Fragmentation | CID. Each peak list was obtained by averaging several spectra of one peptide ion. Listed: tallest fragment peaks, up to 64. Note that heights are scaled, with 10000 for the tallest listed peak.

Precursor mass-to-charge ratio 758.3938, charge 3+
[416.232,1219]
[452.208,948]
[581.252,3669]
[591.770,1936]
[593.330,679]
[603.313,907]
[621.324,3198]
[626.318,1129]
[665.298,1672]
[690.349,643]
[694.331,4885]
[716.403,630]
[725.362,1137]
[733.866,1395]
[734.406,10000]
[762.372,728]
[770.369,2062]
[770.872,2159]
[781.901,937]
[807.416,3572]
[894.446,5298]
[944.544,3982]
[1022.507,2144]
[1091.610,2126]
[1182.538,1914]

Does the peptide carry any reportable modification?
Yes, report carbamidomethylation on C10 and oxidation on M16.

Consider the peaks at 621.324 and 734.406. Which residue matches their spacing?
A difference of 113.082 is observed; it matches leucine or isoleucine (L/I), residue mass 113.084.

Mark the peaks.
416.232 [b7++] | 452.208 [y4+] | 581.252 [y5+] | 591.770 [y10++] | 593.330 [a5+] | 603.313 [b5-H2O+] | 621.324 [b5+] | 626.318 [b10++] | 665.298 [y11++] | 690.349 [b11++] | 694.331 [y6+] | 716.403 [b6-H2O+] | 725.362 [b12-NH3++] | 733.866 [b12++] | 734.406 [b6+] | 770.369 [y13++] | 770.872 [y13++ isotope] | 781.901 [b13-NH3++] | 807.416 [y7+] | 894.446 [y8+] | 944.544 [b8+] | 1022.507 [y9+] | 1091.610 [b9+] | 1182.538 [y10+]

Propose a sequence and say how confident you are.
EHLQLLPLFC(+57.02)QSLLEM(+15.99)GTK, 99%

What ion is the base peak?
m/z: 734.406 | Ion: b6+ | Description: the first 6 residues (EHLQLL), charge 1+

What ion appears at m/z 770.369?
Peak at m/z 770.369, assigned y13++: the last 13 residues (PLFCQSLLEMGTK), charge 2+.

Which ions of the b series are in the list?
b5, b6, b7, b8, b9, b10, b11 and b12.

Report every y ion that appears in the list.
y4, y5, y6, y7, y8, y9, y10, y11 and y13.